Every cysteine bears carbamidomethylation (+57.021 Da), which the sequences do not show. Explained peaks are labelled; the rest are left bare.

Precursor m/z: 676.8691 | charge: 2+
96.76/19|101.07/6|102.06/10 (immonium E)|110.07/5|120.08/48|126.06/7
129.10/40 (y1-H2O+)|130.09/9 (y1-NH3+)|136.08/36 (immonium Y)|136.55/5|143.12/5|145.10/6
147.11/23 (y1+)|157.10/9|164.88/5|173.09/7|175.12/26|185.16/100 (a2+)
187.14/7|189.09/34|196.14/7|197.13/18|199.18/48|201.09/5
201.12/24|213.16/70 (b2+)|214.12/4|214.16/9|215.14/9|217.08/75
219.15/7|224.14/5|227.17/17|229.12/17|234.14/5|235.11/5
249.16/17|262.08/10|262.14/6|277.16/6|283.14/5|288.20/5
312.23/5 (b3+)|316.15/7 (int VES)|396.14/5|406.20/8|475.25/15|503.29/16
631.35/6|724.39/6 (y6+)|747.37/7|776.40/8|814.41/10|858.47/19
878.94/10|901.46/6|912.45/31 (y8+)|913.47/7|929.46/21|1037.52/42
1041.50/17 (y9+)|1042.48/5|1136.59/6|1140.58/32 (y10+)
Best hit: VIVESTYSEVVK, 0.90
Elemental formula: C61H101N13O21
Calculated monoisotopic mass: 1351.7235 Da
Share of listed intensity explained: 36%
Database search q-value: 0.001
Protein match: Serine/threonine protein phosphatase 2A regulatory subunit (TRIADDRAFT_57312, B3RZ35)
Position in protein: 172-183
Precursor neutral mass: 1351.724 Da

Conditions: This sample is of Trichoplax sp. H2 origin. The sample: material: whole animals. The sample was digested using trypsin. Fragmentation: HCD; instrument: Q Exactive.